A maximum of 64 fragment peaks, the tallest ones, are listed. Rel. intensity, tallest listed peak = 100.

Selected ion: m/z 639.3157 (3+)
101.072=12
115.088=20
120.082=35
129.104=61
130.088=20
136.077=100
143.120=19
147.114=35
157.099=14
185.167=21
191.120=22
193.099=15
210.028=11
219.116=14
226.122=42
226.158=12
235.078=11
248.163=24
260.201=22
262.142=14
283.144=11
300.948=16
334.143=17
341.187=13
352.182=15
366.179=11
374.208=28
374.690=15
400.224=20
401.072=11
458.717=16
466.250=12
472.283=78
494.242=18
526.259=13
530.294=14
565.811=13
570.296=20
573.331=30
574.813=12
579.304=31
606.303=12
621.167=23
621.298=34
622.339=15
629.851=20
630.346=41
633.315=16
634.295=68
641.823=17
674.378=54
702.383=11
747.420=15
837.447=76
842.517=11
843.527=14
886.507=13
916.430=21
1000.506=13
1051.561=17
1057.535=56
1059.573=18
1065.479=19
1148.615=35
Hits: {"SM[+15.9949]KGDVPQGYYTTPLDK": "99%"}
Elemental formula: C84H130N20O29S
Calculated mass: 1914.9033 Da
Error: +11.4 ppm
Order not fixed by the main ion series: S1-M2, K3-V6, P14-L15
Identified fragments: 101.07: imm(Q), 129.10: y1-18, 130.09: y1-17, 136.08: imm(Y), 147.11: y1, 226.12: internal-PQ, 235.08: b2, 262.14: y2, 283.14: internal-PQG, 366.18: b7^2+, 400.22: internal-KGDV, 458.72: b9^2+, 472.28: y4, 570.30: b6-64, 573.33: y5, 606.30: a6, 633.32: p-18^3+, 634.30: b6, 641.82: y11^2+, 674.38: y6, 837.45: y7, 916.43: b9, 1000.51: y8, 1057.54: y9

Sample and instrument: The protein sample was treated with trypsin for digestion. Spectra were recorded on Q Exactive HF-X using HCD fragmentation.